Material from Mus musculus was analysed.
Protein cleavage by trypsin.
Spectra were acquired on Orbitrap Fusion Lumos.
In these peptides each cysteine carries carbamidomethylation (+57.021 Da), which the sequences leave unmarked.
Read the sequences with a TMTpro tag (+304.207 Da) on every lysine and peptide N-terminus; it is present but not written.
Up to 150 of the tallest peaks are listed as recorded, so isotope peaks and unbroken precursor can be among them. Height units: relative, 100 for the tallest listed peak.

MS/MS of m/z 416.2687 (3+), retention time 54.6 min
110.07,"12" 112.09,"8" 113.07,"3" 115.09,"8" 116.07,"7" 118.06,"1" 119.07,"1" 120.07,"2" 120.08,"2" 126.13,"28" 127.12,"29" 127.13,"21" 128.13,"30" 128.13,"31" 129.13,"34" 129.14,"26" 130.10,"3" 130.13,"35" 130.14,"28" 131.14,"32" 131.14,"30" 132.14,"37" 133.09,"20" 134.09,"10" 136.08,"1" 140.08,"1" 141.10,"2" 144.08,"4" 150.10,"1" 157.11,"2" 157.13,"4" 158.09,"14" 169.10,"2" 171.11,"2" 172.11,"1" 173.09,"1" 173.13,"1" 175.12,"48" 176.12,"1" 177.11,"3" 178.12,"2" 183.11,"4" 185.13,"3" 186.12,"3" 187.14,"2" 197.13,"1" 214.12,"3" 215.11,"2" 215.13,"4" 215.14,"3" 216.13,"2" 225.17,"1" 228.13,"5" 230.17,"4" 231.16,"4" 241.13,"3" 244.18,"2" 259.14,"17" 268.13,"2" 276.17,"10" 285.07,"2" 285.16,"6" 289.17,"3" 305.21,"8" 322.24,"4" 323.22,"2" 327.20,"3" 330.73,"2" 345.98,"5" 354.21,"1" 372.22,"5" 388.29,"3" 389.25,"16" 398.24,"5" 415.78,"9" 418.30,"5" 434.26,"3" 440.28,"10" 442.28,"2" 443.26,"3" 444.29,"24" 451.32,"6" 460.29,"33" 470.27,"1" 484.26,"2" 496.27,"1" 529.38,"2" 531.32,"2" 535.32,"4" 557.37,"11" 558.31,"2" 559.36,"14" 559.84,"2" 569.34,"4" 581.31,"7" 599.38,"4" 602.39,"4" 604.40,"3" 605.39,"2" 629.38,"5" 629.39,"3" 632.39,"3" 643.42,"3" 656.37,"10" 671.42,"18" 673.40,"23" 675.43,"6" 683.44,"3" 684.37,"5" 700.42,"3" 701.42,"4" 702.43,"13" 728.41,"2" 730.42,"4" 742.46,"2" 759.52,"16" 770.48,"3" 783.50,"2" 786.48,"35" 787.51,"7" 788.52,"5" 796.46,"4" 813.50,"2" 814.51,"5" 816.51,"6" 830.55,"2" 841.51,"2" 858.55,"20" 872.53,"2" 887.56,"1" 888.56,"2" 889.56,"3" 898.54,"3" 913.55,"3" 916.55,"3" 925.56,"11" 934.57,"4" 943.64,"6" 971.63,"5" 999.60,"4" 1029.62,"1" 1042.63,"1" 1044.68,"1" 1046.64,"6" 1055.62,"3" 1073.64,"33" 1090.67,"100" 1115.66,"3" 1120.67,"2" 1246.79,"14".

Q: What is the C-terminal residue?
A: Arginine, written R.

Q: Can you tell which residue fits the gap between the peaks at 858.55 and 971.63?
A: A residue mass of 113.08, that of leucine or isoleucine (L/I), matches the observed gap of 113.08.

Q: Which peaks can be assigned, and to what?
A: 175.12 -> y(1) +R, 276.17 -> y(2) +T, 389.25 -> y(3) +L, 460.29 -> y(4) +A, 559.36 -> y(5) +V, 673.40 -> y(6) +N, 786.48 -> y(7) +L, 231.16 -> b(1)²⁺ +R, 787.51 -> b(4) +LNV, 858.55 -> b(5) +A, 971.63 -> b(6) +L, 157.11 -> y(1)-H2O, 158.09 -> y(1)-NH3, 259.14 -> y(2)-NH3, 372.22 -> y(3)-NH3, 186.12 -> y(3)-H2O²⁺, 442.28 -> y(4)-H2O, 443.26 -> y(4)-NH3, 656.37 -> y(6)-NH3, 557.37 -> b(2)-NH3, 671.42 -> b(3)-NH3, 770.48 -> b(4)-NH3, 841.51 -> b(5)-NH3, 759.52 -> a(4), 830.55 -> a(5), 943.64 -> a(6), 1246.79 -> prec, 285.16 -> internal NVA, 327.20 -> internal LNV, 398.24 -> internal LNVA, 112.09 -> imm. R-NH3, 305.21 -> tag ion, 126.13 -> reporter ion, 127.12 -> reporter ion, 127.13 -> reporter ion, 128.13 -> reporter ion, 128.13 -> reporter ion, 129.13 -> reporter ion, 129.14 -> reporter ion, 130.13 -> reporter ion, 130.14 -> reporter ion, 131.14 -> reporter ion, 131.14 -> reporter ion, 132.14 -> reporter ion, 176.12 -> y(1) isotope, 788.52 -> b(4) isotope

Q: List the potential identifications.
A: RLNVALTR
Match probability: 0.99

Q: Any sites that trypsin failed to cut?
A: The enzyme failed to cut after R1, giving a count of 1.

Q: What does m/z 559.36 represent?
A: m/z 559.36 corresponds to y(5), i.e. the last 5 residues (VALTR), charge 1+.

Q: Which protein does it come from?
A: DNA replication ATP-dependent helicase/nuclease DNA2 (Dna2, Q6ZQJ5), residues 1001 to 1008 (not unique: other genes encoding it, 1).